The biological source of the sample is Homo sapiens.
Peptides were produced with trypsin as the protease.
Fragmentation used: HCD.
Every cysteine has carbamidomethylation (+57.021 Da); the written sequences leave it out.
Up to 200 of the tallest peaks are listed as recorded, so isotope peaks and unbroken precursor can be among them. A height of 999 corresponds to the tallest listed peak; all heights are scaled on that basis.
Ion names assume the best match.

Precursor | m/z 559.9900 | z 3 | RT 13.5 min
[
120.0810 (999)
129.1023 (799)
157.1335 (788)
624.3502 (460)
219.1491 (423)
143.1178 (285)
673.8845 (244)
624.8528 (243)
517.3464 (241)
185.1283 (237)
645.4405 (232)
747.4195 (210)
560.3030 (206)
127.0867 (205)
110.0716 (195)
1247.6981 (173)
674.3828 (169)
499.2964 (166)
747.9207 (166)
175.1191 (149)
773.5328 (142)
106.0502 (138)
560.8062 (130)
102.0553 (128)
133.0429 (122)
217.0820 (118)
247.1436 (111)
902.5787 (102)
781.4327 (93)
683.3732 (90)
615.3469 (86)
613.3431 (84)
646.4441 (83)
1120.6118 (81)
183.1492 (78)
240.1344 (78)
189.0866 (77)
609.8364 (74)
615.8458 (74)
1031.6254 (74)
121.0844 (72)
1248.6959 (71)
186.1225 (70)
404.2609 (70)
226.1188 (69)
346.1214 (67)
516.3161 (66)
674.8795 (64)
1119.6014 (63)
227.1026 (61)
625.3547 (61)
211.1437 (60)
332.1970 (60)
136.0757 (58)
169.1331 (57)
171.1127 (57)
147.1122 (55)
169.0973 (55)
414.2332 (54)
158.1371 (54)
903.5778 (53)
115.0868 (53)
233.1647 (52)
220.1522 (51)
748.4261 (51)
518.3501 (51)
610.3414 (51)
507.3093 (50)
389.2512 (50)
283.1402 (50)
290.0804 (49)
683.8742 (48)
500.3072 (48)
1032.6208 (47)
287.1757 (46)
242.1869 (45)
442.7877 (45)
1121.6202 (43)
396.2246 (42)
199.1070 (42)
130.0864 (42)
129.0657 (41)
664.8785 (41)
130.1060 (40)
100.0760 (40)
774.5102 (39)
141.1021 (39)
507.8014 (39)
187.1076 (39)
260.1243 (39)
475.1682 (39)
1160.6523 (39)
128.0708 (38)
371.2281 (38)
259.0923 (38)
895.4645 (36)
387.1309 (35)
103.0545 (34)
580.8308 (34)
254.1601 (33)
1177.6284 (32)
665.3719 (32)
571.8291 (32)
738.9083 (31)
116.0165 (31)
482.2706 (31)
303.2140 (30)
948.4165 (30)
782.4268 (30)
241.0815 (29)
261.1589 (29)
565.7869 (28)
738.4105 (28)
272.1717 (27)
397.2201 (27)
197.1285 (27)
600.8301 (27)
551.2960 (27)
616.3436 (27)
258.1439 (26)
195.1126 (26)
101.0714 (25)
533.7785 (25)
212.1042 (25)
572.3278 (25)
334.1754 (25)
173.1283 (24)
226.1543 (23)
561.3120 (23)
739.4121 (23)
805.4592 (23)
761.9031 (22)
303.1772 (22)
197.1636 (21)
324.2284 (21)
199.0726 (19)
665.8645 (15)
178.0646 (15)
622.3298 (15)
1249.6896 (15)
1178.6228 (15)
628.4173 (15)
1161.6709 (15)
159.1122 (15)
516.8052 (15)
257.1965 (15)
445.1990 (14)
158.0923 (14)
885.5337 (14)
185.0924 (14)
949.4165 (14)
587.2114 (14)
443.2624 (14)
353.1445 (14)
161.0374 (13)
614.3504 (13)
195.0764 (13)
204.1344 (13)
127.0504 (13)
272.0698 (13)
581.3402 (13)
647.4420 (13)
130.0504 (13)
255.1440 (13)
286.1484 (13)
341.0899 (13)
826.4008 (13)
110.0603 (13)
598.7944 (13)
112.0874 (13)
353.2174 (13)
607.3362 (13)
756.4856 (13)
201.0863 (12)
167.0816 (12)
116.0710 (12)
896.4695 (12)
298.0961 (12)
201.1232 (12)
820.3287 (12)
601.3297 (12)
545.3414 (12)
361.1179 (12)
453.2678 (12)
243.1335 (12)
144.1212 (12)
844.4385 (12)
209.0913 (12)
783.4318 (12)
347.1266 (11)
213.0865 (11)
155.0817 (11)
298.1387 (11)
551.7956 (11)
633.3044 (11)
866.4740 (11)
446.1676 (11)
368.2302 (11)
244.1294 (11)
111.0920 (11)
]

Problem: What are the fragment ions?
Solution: 147.11 is y1 | 303.21 is y2 | 404.26 is y3 | 517.35 is y4 | 645.44 is y5 | 773.53 is y6 | 902.58 is y7 | 1031.63 is y8 | 516.32 is y8++ | 1160.65 is y9 | 580.83 is y9++ | 1247.70 is y10 | 624.35 is y10++ | 673.88 is y11++ | 747.42 is y12++ | 185.13 is b2 | 332.20 is b3 | 129.10 is y1-H2O | 130.09 is y1-NH3 | 628.42 is y5-NH3 | 442.79 is y7-H2O++ | 507.31 is y8-H2O++ | 507.80 is y8-NH3++ | 571.83 is y9-H2O++ | 615.35 is y10-H2O++ | 664.88 is y11-H2O++ | 665.37 is y11-NH3++ | 738.41 is y12-H2O++ | 738.91 is y12-NH3++ | 157.13 is a2 | 159.11 is int(VS-CO) | 169.10 is int(VS-H2O) | 187.11 is int(VS) | 189.09 is int(SE-CO) | 199.07 is int(SE-H2O) | 217.08 is int(SE) | 219.15 is int(FV-CO) | 233.16 is int(LF-CO) | 240.13 is int(EK-H2O) | 241.08 is int(EE-H2O) | 242.19 is int(KL) | 247.14 is int(FV) | 257.20 is int(KK) | 258.14 is int(EK) | 259.09 is int(EE) | 261.16 is int(LF) | 334.18 is int(FVS) | 346.12 is int(SEE) | 475.17 is int(SEEE) | 102.06 is imm(E) | 112.09 is imm(R-NH3) | 120.08 is imm(F) | 121.08 is imm(F) 13C | 130.11 is y1-H2O 13C | 158.14 is a2 13C | 220.15 is int(FV-CO) 13C | 347.13 is int(SEE) 13C | 518.35 is y4 13C | 572.33 is y9-H2O++ 13C | 615.85 is y10-H2O++ 13C | 616.34 is y10-H2O++ 13C2 | 624.85 is y10++ 13C | 625.35 is y10++ 13C2 | 646.44 is y5 13C | 647.44 is y5 13C2 | 674.38 is y11++ 13C | 674.88 is y11++ 13C2 | 739.41 is y12-NH3++ 13C | 747.92 is y12++ 13C | 748.43 is y12++ 13C2 | 903.58 is y7 13C | 1032.62 is y8 13C | 1248.70 is y10 13C | 1249.69 is y10 13C2

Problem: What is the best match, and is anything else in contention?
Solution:
1. ALFVSEEEKKLTRK (firm, 99%)

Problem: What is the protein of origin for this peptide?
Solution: Complement factor B (CFB, P00751), residues 630 to 643.

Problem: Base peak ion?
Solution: Identity of m/z 120.0810: imm(F) - the immonium ion of phenylalanine.

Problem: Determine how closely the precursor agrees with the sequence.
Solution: Referenced to the computed m/z of 559.9893, the error is +1.2 ppm.

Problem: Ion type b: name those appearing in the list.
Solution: b2 and b3.